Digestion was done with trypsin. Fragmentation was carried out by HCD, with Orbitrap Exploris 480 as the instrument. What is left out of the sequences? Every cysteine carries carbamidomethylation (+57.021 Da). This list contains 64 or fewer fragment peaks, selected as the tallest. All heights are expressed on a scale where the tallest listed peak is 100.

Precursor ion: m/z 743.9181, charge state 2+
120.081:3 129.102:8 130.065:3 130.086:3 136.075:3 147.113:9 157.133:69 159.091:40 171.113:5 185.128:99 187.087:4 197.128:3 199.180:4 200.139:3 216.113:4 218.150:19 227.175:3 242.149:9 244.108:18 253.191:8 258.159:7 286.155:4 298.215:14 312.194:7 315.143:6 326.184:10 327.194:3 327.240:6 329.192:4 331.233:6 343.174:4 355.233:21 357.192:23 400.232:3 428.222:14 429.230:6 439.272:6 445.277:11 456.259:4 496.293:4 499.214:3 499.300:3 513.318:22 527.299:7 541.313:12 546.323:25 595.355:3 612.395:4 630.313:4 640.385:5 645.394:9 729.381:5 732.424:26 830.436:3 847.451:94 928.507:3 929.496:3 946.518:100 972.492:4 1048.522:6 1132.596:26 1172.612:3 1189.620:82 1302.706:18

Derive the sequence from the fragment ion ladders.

The neutral mass is 1485.822 Da for the 2+ precursor at m/z 743.9181.

y series, read from the C-terminus, beginning at water plus a proton (19.018):
y1 147.113: +128.095 = K
y2 218.150: +71.037 = A
y3 331.233: +113.083 = L/I
y4 445.277: +114.044 = N
y5 546.323: +101.046 = T
y6 645.394: +99.071 = V
y7 732.424: +87.030 = S
y8 847.451: +115.027 = D
y9 946.518: +99.067 = V
y10 1132.596: +186.078 = W
y11 1189.620: +57.024 = G
y12 1302.706: +113.086 = L/I
The gap from the last y ion to the whole peptide (MH+) is 184.12, which corresponds to a gap that may be A + L/I (this step gives no order)

b fragments, read from the N-terminus, starting with one proton (1.007):
b2 185.128: +184.121 = a gap that may be A + L/I (this step gives no order)
b3 298.215: +113.087 = L/I
b4 355.233: +57.018 = G
b5 541.313: +186.080 = W
b6 640.385: +99.072 = V

Combined: <184.121>LGWVDSVTNLAK. These steps give only the mass of each gap. Mass does not tell L from I, so L stands for either.

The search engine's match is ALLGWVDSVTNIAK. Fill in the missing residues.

AL weighs 184.121, for the gap of 184.121.
Its calculated mass is 1485.819 Da, and the precursor gives 1485.822.

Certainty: secure
What each peak is: 129.102 is y1-18, 130.086 is y1-17, 147.113 is y1, 157.133 is a2, 159.091 is immonium W, 171.113 is int. LG, 185.128 is b2, 199.180 is int. LL-28, 200.139 is y2-18, 216.113 is int. GW-28, 218.150 is y2, 227.175 is int. LL, 244.108 is int. GW, 258.159 is int. WV-28, 286.155 is int. WV, 298.215 is b3, 327.240 is a4, 331.233 is y3, 343.174 is int. GWV, 355.233 is b4, 357.192 is int. LGW, 445.277 is y4, 456.259 is int. LGWV, 513.318 is a5, 541.313 is b5, 546.323 is y5, 640.385 is b6, 645.394 is y6, 732.424 is y7, 847.451 is y8, 928.507 is y9-18, 929.496 is y9-17, 946.518 is y9, 1132.596 is y10, 1189.620 is y11, 1302.706 is y12